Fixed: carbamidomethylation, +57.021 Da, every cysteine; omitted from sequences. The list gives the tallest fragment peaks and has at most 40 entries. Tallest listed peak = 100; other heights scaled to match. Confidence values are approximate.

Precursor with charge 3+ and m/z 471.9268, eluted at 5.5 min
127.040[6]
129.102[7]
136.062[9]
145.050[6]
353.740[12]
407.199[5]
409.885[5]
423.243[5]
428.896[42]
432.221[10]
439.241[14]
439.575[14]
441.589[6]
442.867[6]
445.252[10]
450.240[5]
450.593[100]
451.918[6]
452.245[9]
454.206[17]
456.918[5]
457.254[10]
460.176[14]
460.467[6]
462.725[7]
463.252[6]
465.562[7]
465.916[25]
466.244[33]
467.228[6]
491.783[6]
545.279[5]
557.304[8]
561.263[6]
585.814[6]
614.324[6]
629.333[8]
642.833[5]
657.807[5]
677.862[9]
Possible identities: {"RPPKVKM[Oxidation]EQRE": "very likely, 90%"}
Modifications: oxidation on M7
Elemental formula: C59H104N20O18S
Explained intensity: 37%
Bonds covered: 4 of 10
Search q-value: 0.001
Measured neutral mass: 1412.759 Da
Peak annotations:
353.740  b6++
432.221  y3
450.593  precursor-CH4SO+++
466.244  precursor-NH3+++
491.783  b8++
561.263  y4
629.333  y10++

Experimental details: The sample derives from Homo sapiens. Conditions of this sample: strain: A375; material: melanoma cells; genotype: wild type; extract: MHC class I immunopeptides (mild acid elution); method: Orbitrap Astral, data dependent acquisition. Keep in mind that nobody digested this sample with a protease before measuring it. Fragmentation by HCD.